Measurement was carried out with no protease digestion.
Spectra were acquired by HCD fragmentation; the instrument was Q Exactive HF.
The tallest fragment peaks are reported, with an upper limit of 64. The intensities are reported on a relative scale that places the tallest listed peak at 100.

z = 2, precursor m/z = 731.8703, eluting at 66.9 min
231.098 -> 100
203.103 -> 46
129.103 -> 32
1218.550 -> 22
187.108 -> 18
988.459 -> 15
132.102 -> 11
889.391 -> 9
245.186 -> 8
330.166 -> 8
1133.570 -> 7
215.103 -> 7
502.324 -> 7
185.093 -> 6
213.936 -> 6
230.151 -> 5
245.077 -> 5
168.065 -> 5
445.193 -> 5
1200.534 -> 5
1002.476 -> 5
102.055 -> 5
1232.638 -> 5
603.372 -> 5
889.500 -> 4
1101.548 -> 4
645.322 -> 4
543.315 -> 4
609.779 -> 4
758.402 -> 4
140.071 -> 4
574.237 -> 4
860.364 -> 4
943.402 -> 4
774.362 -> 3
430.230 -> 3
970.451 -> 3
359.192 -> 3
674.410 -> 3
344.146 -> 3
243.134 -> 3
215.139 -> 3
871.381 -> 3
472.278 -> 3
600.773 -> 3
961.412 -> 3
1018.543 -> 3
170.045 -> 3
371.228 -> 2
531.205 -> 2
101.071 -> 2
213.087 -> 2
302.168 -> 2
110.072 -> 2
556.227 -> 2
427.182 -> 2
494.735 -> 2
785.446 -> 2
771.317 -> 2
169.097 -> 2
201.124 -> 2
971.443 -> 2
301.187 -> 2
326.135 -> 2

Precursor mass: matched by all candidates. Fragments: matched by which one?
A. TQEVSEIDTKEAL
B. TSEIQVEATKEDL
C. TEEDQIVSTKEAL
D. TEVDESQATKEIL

Selected: D, TEVDESQATKEIL. Matched b and y fragment ions: 1 for A, 1 for B, 3 for C and 17 for D.

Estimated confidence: confident, 99%
Fragment assignments: y1 (132.10) | y2 (245.19) | y4 (502.32) | y5 (603.37) | y6 (674.41) | y8 (889.50) | y9 (1018.54) | y10 (1133.57) | y11 (1232.64) | b2 (231.10) | b3 (330.17) | b4 (445.19) | b5 (574.24) | b8 (860.36) | b9 (961.41) | b11 (1218.55) | b11(2+) (609.78) | y7-NH3 (785.45) | b2-H2O (213.09) | b4-H2O (427.18) | b5-H2O (556.23) | b7-H2O (771.32) | b9-H2O (943.40) | b11-H2O (1200.53) | b11-H2O(2+) (600.77) | a2 (203.10) | a3 (302.17) | internal VD-CO (187.11) | internal VD (215.10) | internal EI-CO (215.14) | internal TK (230.15) | internal EI (243.13) | internal DE (245.08) | internal ATK (301.19) | internal EVD-H2O (326.14) | internal EVD (344.15) | internal TKE (359.19) | internal KEI (371.23) | internal ATKE (430.23) | internal TKEI (472.28) | immonium Q (101.07) | immonium E (102.06)